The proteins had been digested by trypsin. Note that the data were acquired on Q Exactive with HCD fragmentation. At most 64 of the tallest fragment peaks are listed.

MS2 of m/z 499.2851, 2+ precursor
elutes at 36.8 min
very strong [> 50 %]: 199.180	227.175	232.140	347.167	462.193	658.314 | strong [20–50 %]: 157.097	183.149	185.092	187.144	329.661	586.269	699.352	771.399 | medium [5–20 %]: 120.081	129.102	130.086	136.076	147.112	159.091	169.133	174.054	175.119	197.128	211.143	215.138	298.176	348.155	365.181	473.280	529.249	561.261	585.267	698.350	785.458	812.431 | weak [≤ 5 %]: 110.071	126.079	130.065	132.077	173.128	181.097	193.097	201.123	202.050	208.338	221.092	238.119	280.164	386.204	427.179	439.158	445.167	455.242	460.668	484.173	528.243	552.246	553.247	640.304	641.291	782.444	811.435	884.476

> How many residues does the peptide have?
It contains 9 residues.

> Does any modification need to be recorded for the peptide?
Yes, the peptide bears deamidation on N6.

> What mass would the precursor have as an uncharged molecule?
Multiplying (m/z − 1.00728) by 2 gives a neutral mass of 996.556 Da.

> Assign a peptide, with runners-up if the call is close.
IILPVN[Deamidated]DGR
Assignment confidence: very likely, 90%

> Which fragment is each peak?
{"internal-PV-CO": 169.133, "y(1)+": 175.119, "internal-LP-CO": 183.149, "internal-PV": 197.128, "a(2)+": 199.180, "internal-LP": 211.143, "b(2)+": 227.175, "y(2)+": 232.140, "y(6)++": 329.661, "y(3)+": 347.167, "y(7)++": 386.204, "internal-PVN[Deamidated]D": 427.179, "y(4)-NH3+": 445.167, "y(4)+": 462.193, "y(5)+": 561.261, "y(6)-H2O+": 640.304, "y(6)-NH3+": 641.291, "y(6)+": 658.314, "y(7)+": 771.399, "y(8)+": 884.476}

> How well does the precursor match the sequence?
With a calculated m/z of 499.2875, the error comes to -4.8 ppm.